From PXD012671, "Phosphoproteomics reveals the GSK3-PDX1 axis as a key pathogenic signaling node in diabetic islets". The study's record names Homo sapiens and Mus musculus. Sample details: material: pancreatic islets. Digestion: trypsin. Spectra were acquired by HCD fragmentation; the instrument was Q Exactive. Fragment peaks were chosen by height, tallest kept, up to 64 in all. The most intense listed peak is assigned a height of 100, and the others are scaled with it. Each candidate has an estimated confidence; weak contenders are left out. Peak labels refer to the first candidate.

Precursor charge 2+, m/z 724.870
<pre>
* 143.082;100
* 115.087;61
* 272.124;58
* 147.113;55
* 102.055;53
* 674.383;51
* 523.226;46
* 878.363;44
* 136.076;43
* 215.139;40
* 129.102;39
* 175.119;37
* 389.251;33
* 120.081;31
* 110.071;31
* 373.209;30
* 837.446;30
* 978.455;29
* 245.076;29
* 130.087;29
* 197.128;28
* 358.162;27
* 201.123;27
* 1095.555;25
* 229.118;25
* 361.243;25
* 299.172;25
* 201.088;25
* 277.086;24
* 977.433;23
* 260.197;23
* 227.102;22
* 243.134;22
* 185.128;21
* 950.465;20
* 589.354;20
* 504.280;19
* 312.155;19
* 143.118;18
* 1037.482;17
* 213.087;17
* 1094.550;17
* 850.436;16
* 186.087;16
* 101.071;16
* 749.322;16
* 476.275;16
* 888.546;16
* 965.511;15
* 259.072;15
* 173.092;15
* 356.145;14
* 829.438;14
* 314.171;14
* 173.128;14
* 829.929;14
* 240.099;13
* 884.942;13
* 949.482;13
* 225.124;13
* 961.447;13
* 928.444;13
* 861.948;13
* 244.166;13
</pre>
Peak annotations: {"147.113": "y(1) +K", "373.209": "y(3) +PE", "1037.482": "y(9)", "186.087": "b(2) +QG", "299.172": "b(3) +I", "129.102": "y(1)-H2O", "130.087": "y(1)-NH3", "101.071": "a(1)", "102.055": "E immonium", "120.081": "F immonium"}
Possible identities:
1. QGILSFDLSDPEK (fairly high)
Modifications: none | Share of listed intensity explained: 19% | Cleavages seen: 5 of 12 | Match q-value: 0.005 | Precursor neutral mass: 1447.725 Da | Residues whose order the peaks leave open: Q1-G2, S5-D10, P11-E12
Likely also present: HNGVDPEEVVEQYGIDTIR, charge 3, m/z 724.02; its peaks: y(1) 175.119, y(3) 389.251, y(4) 504.280, b(5) 523.226, y(6) 674.383, b(7) 749.322, y(7) 837.446, b(8) 878.363, y(8) 965.511, b(9) 977.433, y(9) 1094.550